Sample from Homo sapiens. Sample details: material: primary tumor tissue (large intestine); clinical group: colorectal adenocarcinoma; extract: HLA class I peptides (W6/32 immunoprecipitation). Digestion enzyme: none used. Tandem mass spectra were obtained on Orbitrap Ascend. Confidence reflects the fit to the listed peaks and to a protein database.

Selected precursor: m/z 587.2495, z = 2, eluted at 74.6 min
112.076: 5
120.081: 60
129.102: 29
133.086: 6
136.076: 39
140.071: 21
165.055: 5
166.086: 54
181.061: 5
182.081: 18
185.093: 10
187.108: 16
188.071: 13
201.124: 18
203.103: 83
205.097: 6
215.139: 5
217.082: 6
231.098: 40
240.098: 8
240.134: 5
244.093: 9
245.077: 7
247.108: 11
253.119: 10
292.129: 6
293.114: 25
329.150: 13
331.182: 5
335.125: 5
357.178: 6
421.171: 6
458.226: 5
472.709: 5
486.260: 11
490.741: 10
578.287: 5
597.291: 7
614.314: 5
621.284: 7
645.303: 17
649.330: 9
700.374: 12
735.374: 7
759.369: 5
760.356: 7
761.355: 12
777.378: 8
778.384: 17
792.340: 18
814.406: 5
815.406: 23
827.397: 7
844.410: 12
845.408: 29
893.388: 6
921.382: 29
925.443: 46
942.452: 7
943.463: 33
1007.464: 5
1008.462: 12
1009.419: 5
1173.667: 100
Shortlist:
1) DIREMM(ox)ESF (near certain)
Mods: oxidation on M6
Mass error: +0.2 ppm
Backbone bonds with an ion: 4 of 8
Protein match: RNA-binding protein 5 (RBM5, P52756)
Species: Homo sapiens
Peak labels:
ion	m/z
y1	166.09
y2	253.12
b5	645.30
b6	792.34
b7	921.38
a2	201.12
a7	893.39
Imm-F	120.08